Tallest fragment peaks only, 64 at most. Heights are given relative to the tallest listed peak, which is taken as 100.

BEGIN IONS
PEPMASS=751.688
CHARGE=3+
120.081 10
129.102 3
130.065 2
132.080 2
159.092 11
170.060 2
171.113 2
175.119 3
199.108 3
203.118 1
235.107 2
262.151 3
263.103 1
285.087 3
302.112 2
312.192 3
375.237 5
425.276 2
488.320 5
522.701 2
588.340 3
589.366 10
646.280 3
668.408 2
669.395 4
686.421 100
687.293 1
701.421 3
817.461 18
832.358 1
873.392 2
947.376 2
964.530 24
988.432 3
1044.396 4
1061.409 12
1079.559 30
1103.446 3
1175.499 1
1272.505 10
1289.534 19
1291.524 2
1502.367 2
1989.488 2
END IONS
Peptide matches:
#1 WDDTKADDNIDFMPTILSR [firm, 99%]
Modified residues: none | Monoisotopic mass: 2252.0419 Da | Intensity explained: 89% | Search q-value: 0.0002 | Observed mass: 2252.042 Da | Order taken from the database: W1-D2, D3-K5, A6-D7
Peak annotations: {"120.081": "imm. F", "159.092": "imm. W", "171.113": "internal PT-CO", "175.119": "y1+", "199.108": "internal PT", "235.107": "internal DF-CO", "262.151": "y2+", "263.103": "internal DF", "302.112": "b2+", "312.192": "internal PTI", "375.237": "y3+", "425.276": "internal PTIL", "488.320": "y4+", "522.701": "b9-NH3++", "589.366": "y5+", "646.280": "b5+", "668.408": "y6-H2O+", "669.395": "y6-NH3+", "686.421": "y6+", "817.461": "y7+", "832.358": "b7+", "947.376": "b8+", "964.530": "y8+", "1044.396": "b9-NH3+", "1061.409": "b9+", "1079.559": "y9+", "1272.505": "b11-NH3+", "1289.534": "b11+"}

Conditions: Species listed for the study: Spodoptera frugiperda and Trichoplusia ni. The sample: strain: High Five; material: cells; extract: tryptic peptides, high pH reversed-phase prefractionated; method: MaxQuant Andromeda peak list, HCD FTMS. For digestion, trypsin was used. The software merged each recognised isotope cluster into one peak at charge 1.